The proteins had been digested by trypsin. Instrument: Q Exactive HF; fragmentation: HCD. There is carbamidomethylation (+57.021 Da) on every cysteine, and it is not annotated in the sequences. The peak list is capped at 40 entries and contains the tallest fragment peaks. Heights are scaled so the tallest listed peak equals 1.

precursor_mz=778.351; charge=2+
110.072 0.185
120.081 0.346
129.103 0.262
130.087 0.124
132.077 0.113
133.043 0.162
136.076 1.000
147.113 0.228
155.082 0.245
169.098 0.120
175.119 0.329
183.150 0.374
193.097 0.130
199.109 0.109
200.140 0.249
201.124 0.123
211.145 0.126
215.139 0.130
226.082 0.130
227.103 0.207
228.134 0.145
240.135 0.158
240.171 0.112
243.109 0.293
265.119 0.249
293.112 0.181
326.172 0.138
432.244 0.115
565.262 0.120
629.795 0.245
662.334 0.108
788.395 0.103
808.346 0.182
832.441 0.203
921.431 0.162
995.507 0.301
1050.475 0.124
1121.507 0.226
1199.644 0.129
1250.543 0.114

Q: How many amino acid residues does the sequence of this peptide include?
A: Peptide length = 13 residues.

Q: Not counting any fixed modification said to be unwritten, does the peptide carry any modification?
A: Modifications to report: none.

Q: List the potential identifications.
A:
1. AAYEAEIQDMMQR (prob. 99%)

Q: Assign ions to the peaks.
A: 175.119 y1 | 565.262 y4 | 808.346 y6 | 921.431 y7 | 1050.475 y8 | 1121.507 y9 | 1250.543 y10 | 136.076 Imm-Y
Probable co-eluting peptide: EYGPIYGITEGVEK (2+, m/z 777.89): 147.113 y1 | 293.112 b2 | 432.244 y4 | 662.334 y6 | 832.441 y8 | 995.507 y9